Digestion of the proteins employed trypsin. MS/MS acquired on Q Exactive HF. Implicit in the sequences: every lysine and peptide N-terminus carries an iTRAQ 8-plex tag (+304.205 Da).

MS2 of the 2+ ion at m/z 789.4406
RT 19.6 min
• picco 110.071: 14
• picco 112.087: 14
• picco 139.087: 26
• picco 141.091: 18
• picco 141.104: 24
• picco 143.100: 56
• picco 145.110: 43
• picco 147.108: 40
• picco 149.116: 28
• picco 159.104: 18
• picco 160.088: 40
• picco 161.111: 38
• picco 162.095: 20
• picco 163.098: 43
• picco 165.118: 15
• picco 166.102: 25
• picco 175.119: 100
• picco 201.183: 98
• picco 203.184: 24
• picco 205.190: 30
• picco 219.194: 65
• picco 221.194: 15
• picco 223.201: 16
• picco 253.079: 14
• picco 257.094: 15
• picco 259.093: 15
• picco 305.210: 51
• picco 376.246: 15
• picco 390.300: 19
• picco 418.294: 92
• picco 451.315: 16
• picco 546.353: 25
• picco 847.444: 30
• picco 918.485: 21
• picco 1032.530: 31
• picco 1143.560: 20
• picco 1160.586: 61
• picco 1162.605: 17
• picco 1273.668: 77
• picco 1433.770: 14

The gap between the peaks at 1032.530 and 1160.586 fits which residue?
Peak-to-peak difference 128.056; matches glutamine (Q), residue mass 128.059.

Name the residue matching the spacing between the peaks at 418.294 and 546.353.
For a gap of 128.059, the match is glutamine (Q), with residue mass 128.059.

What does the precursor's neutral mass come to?
1576.867 Da, obtained as 2 × (m/z − 1.00728).

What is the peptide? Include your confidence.
1) IQNAGGSVMIQR, almost certain, 99%

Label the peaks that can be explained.
y1 (175.119) | b1 (418.294) | y11 (1160.586) | intact tag (305.210) | y10 (1032.530) | y8 (847.444) | b2 (546.353) | y9 (918.485) | y11-NH3 (1143.560) | a1 (390.300) | b9 (1162.605) | imm(R-NH3) (112.087)

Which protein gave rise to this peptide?
Protein phosphatase 1B (A0A3Q1EZQ6), residues 174 to 185; number of other genes with the same peptide: 3.

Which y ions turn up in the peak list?
y1, y8, y9, y10 and y11.